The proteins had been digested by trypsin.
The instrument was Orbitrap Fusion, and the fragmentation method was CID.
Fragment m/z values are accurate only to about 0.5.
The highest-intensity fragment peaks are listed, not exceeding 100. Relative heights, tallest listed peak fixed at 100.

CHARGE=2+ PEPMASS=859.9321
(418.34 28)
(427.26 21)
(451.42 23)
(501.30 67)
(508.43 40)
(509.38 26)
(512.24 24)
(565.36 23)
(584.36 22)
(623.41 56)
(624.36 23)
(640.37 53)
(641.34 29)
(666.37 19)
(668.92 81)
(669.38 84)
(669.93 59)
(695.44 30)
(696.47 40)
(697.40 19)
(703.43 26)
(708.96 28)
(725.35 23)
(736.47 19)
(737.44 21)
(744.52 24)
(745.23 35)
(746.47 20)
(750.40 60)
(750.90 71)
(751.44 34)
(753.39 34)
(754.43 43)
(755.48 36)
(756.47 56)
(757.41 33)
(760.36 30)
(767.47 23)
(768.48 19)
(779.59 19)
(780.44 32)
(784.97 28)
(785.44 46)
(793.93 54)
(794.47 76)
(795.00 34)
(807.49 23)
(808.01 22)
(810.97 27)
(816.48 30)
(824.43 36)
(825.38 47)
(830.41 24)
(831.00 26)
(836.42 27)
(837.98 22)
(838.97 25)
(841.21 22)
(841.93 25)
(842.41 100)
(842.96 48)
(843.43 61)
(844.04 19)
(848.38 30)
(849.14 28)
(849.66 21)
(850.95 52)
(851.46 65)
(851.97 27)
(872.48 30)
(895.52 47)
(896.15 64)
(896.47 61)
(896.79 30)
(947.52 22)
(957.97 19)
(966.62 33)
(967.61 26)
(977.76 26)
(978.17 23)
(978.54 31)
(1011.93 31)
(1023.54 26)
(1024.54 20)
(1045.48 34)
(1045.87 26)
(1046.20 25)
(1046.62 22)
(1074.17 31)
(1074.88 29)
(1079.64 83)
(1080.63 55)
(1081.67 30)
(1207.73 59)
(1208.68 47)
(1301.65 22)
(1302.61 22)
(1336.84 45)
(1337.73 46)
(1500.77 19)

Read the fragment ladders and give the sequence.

Converting the precursor at m/z 859.9321 (2+) to neutral mass gives 1717.850 Da.

The y-ion series, read from the C-terminus, with a start of 19.018 (water plus a proton):
y? 512.24: +493.22 = an unread stretch
y? 640.37: +128.13 = Q
y? 753.39: +113.02 = L/I
y? 824.43: +71.04 = A
y? 1023.54: +199.11 = maybe A + Q; order not shown
y? 1301.65: +278.11 = maybe D + Y, or F + M, or M + M(+15.99); order not shown
Delta mass, final y ion to intact peptide (MH+): 417.21 = L/I with the terminal +304.21

Series: b; read from: N-terminus; start: a proton (1.007):
b1 418.34: +417.33 = L/I with the terminal +304.21
b2 565.36: +147.02 = F
b3 696.47: +131.11 = M
b4 767.47: +71.00 = A
b5 895.52: +128.05 = Q
b6 966.62: +71.10 = A
b7 1079.64: +113.02 = L/I
b8 1207.73: +128.09 = Q
b9 1336.84: +129.11 = E
From: last b ion; to: whole peptide (MH+ - H2O); difference: 364.01 = an unread stretch

Sequence with mass gaps: [iTRAQ8plex]-LFMAQALQE(364.01 Da). Read L as L or I.

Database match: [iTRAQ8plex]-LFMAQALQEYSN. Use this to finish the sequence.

364.01 = YSN (calculated 364.138)
Total: 1717.865 Da calculated, 1717.850 Da from the precursor.

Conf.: very strong
Peak annotations: {"1079.64": "b7+", "1207.73": "b8+", "1080.63": "b7+ iso1", "640.37": "y5+", "850.95": "prec-H2O++", "895.52": "b5+", "1208.68": "b8+ iso1", "1337.73": "b9+ iso1", "1336.84": "b9+", "696.47": "b3+", "824.43": "y7+", "753.39": "y6+", "966.62": "b6+", "641.34": "y5+ iso1", "418.34": "b1+", "1023.54": "y9+", "967.61": "b6+ iso1", "512.24": "y4+", "767.47": "b4+", "565.36": "b2+", "1302.61": "y11+ iso1", "1301.65": "y11+", "1024.54": "y9+ iso1", "697.40": "b3+ iso1"}